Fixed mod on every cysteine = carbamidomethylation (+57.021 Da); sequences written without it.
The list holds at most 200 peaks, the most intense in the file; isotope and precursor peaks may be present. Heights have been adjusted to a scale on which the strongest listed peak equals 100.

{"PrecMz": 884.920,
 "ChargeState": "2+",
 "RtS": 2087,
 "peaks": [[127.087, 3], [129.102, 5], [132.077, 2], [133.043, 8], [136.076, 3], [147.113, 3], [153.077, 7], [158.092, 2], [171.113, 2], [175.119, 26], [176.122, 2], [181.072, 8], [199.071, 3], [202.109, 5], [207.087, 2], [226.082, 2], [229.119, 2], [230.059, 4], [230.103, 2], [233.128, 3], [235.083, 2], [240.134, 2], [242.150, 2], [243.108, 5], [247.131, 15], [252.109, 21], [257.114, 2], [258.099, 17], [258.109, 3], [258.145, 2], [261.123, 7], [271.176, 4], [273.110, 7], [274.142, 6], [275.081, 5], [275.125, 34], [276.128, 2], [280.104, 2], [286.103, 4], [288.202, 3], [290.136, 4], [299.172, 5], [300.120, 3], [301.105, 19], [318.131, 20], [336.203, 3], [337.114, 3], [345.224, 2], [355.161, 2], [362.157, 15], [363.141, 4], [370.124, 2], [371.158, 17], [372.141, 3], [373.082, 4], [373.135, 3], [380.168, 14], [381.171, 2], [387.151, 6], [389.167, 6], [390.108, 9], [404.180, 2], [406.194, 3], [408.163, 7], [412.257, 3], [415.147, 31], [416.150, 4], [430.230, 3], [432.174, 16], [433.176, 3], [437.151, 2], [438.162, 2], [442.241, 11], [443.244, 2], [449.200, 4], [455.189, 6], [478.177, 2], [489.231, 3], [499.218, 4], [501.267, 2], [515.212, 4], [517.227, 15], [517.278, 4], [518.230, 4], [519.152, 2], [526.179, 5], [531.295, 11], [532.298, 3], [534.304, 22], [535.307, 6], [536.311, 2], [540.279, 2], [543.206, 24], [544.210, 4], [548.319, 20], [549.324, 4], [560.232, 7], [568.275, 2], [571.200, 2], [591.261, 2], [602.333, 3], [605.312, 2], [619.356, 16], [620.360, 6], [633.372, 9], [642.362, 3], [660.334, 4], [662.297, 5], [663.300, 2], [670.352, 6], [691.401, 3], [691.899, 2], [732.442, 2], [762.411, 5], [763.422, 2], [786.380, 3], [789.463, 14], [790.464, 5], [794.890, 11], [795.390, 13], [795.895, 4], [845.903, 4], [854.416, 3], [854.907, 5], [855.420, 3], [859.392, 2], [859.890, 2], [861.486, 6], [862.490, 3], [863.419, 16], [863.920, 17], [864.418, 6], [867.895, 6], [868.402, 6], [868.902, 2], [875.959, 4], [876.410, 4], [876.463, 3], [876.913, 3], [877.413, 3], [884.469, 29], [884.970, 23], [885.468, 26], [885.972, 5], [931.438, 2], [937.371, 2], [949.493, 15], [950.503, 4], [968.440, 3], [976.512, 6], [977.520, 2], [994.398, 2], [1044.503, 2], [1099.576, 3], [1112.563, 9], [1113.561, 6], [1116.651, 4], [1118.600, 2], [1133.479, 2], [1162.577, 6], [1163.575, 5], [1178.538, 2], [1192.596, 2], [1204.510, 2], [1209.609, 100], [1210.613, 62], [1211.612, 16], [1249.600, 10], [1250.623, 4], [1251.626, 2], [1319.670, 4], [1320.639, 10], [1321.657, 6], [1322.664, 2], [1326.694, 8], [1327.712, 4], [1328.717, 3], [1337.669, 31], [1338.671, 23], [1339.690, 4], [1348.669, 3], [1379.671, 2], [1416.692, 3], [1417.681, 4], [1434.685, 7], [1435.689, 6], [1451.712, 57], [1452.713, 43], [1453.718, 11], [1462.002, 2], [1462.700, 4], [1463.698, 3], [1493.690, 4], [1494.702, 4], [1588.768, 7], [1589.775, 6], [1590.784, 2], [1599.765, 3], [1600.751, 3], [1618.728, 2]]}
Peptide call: [Carbamyl]-HHNQPYCGIAPYIR
Posterior probability: 99%
Intensity explained: 53%; From protein: U1 small nuclear ribonucleoprotein 70 kDa (SNRNP70, P08621); Taxon: Homo sapiens; Observed mass: 1767.825 Da
Marked peaks: [(175.119, "y1"), (288.202, "y2"), (548.319, "y4"), (619.356, "y5"), (732.442, "y6"), (789.463, "y7"), (949.493, "y8"), (1112.563, "y9"), (1209.609, "y10"), (605.312, "y10++"), (1337.669, "y11"), (1451.712, "y12"), (1588.768, "y13"), (794.890, "y13++"), (181.072, "b1"), (318.131, "b2"), (432.174, "b3"), (560.232, "b4"), (158.092, "y1-NH3"), (271.176, "y2-NH3"), (531.295, "y4-NH3"), (602.333, "y5-NH3"), (1320.639, "y11-NH3"), (1434.685, "y12-NH3"), (786.380, "y13-NH3++"), (300.120, "b2-H2O"), (415.147, "b3-NH3"), (543.206, "b4-NH3"), (153.077, "a1"), (290.136, "a2"), (404.180, "a3"), (876.410, "p-NH3++"), (171.113, "internal GI"), (233.128, "internal PY-CO"), (242.150, "internal GIA"), (243.108, "internal NQ"), (252.109, "internal HN"), (261.123, "internal PY"), (380.168, "internal HNQ"), (478.177, "internal PYCG"), (591.261, "internal PYCGI"), (662.297, "internal PYCGIA"), (133.043, "immonium C(cam)"), (136.076, "immonium Y"), (176.122, "y1 isotope"), (381.171, "internal HNQ isotope"), (416.150, "b3-NH3 isotope"), (433.176, "b3 isotope"), (532.298, "y4-NH3 isotope"), (544.210, "b4-NH3 isotope"), (549.324, "y4 isotope"), (620.360, "y5 isotope"), (663.300, "internal PYCGIA isotope"), (790.464, "y7 isotope"), (795.390, "y13++ isotope"), (795.895, "y13++ 2nd isotope"), (876.913, "p-NH3++ isotope"), (877.413, "p-NH3++ 2nd isotope"), (950.503, "y8 isotope"), (1113.561, "y9 isotope"), (1210.613, "y10 isotope"), (1211.612, "y10 2nd isotope"), (1338.671, "y11 isotope"), (1435.689, "y12-NH3 isotope"), (1452.713, "y12 isotope"), (1453.718, "y12 2nd isotope"), (1589.775, "y13 isotope"), (1590.784, "y13 2nd isotope")]

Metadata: The sample was sourced from Homo sapiens. Digestion: trypsin. Note that fragmentation was by HCD.